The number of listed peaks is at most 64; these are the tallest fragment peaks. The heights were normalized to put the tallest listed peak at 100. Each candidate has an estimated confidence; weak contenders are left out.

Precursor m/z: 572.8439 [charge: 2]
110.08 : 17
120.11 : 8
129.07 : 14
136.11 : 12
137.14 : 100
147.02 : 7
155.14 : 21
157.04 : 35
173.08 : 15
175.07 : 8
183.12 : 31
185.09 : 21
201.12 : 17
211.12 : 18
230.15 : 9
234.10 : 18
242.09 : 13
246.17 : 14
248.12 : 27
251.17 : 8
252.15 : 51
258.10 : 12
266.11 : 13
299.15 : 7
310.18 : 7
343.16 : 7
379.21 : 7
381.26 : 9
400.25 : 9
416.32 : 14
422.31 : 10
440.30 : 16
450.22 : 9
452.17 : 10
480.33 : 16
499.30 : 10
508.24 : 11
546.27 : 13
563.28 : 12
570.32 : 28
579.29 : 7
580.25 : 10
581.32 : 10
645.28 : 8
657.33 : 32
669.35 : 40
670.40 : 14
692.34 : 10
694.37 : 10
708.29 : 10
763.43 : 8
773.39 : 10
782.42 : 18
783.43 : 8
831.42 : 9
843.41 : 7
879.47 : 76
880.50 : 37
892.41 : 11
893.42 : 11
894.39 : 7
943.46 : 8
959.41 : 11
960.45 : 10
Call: EK[+8.0142]PLVAVNTR[+10.0083]
ID confidence: 0.99
PTMs: a heavy SILAC label on K2 and a heavy SILAC label on R10
Elemental formula: C37[13C]12H87N9[15N]6O15
Theoretical neutral mass: 1143.6731 Da
Error: +0.2 ppm
Bond coverage: 8 of 9
Source protein: E3 ubiquitin-protein ligase RNF169 (RNF169, Q8NCN4)
Fragment assignments:
110.08 : 17 "none"
120.11 : 8 "none"
129.07 : 14 "none"
136.11 : 12 "none"
137.14 : 100 "none"
147.02 : 7 "none"
155.14 : 21 "none"
157.04 : 35 "none"
173.08 : 15 "none"
175.07 : 8 "none"
183.12 : 31 "none"
185.09 : 21 "y1"
201.12 : 17 "none"
211.12 : 18 "none"
230.15 : 9 "none"
234.10 : 18 "none"
242.09 : 13 "none"
246.17 : 14 "none"
248.12 : 27 "b2-H2O"
251.17 : 8 "none"
252.15 : 51 "none"
258.10 : 12 "none"
266.11 : 13 "b2"
299.15 : 7 "none"
310.18 : 7 "none"
343.16 : 7 "none"
379.21 : 7 "none"
381.26 : 9 "none"
400.25 : 9 "y3"
416.32 : 14 "none"
422.31 : 10 "none"
440.30 : 16 "y8^2+"
450.22 : 9 "none"
452.17 : 10 "none"
480.33 : 16 "none"
499.30 : 10 "y4"
508.24 : 11 "y9^2+"
546.27 : 13 "none"
563.28 : 12 "none"
570.32 : 28 "y5"
579.29 : 7 "none"
580.25 : 10 "none"
581.32 : 10 "none"
645.28 : 8 "none"
657.33 : 32 "none"
669.35 : 40 "y6"
670.40 : 14 "y6 isotope"
692.34 : 10 "none"
694.37 : 10 "none"
708.29 : 10 "none"
763.43 : 8 "none"
773.39 : 10 "none"
782.42 : 18 "y7"
783.43 : 8 "y7 isotope"
831.42 : 9 "none"
843.41 : 7 "none"
879.47 : 76 "y8"
880.50 : 37 "y8 isotope"
892.41 : 11 "none"
893.42 : 11 "none"
894.39 : 7 "none"
943.46 : 8 "b9-NH3"
959.41 : 11 "none"
960.45 : 10 "none"

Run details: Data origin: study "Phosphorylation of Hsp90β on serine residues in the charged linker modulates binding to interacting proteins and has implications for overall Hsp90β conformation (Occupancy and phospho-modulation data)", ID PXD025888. The specimen is from Homo sapiens. The instrument was Orbitrap Fusion. Expect fragment mass errors of up to 0.5 m/z.